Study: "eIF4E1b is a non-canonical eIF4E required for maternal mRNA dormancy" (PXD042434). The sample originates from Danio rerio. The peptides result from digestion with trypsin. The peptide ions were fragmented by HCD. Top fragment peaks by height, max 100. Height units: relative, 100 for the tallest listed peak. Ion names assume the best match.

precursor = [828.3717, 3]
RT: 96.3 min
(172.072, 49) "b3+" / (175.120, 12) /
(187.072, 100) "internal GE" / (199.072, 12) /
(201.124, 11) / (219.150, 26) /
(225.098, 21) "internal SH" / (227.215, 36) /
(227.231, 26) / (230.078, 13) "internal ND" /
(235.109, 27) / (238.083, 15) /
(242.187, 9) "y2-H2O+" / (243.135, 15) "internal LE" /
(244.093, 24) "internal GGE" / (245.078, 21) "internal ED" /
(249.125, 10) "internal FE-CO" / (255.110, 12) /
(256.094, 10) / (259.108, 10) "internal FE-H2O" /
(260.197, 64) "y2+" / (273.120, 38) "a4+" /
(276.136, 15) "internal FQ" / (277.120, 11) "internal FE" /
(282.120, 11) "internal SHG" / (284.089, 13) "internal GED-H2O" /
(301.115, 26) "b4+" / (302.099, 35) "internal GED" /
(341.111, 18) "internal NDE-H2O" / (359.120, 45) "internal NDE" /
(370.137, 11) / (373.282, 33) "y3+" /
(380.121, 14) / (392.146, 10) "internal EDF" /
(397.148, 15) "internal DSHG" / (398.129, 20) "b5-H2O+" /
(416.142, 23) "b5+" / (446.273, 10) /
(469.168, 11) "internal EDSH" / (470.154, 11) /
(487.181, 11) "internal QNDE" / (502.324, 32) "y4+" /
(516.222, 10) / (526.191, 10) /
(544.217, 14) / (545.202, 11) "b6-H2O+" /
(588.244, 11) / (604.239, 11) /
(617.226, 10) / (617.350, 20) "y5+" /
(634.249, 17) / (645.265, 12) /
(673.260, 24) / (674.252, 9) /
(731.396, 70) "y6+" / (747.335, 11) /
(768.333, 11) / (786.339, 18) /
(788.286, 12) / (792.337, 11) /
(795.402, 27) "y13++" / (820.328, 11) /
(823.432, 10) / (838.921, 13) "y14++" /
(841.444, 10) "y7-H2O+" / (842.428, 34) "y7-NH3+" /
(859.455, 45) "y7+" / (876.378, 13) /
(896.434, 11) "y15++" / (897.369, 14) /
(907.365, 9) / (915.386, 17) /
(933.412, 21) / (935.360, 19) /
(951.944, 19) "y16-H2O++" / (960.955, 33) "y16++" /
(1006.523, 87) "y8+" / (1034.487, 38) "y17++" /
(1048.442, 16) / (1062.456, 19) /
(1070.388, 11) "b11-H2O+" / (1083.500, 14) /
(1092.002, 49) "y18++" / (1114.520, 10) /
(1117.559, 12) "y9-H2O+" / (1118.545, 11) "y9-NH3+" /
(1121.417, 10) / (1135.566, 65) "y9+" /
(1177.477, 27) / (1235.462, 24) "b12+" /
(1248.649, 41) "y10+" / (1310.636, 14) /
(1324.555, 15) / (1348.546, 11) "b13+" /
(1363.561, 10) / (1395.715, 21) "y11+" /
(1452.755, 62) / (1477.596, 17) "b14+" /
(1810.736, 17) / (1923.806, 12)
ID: GGGEDFEDSHGFLEFQNDEILK
How sure: 99%
Alternative assignments: none close
PTMs: none | Calculated mass: 2482.0925 Da | Intensity explained: 64% | Cleavages seen: 17 of 21 | Protein: Sodium/calcium exchanger 1b isoform X1 (slc8a1b, A0AC58HNW2) | Location: 588-609 | Precursor neutral mass: 2482.093 Da | Order not shown by the fragments: H10-G11, L21-K22